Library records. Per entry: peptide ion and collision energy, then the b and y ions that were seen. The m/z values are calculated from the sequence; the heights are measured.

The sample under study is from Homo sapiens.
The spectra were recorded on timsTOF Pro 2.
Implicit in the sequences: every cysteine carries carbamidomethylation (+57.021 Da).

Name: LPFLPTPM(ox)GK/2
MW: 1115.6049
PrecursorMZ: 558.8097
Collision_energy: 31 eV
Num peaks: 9
351.170 307 y3
358.213 484 b3
448.222 338 y4
471.297 508 b4
646.323 999 y6
669.397 341 b6
759.407 293 y7
906.475 638 y8
970.507 460 b9

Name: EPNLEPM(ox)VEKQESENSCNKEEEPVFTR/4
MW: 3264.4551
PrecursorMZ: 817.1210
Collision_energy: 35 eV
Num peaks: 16
227.103 423 b2
310.182 524 y5 2+
454.230 659 b4
583.272 348 b5
619.356 191 y5
656.316 587 b11 2+
720.837 651 b12 2+
748.399 370 y6
805.367 999 y13 2+
877.441 460 y7
913.405 191 y15 2+
1041.955 655 y17 2+
1055.471 427 b9
1134.579 340 y9
1183.566 363 b10
1220.058 558 y20 2+

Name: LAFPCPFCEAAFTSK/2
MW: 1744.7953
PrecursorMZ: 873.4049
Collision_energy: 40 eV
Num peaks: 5
335.193 999 y3
553.298 778 y5
589.280 251 b5
1157.530 379 y10
1193.512 290 b10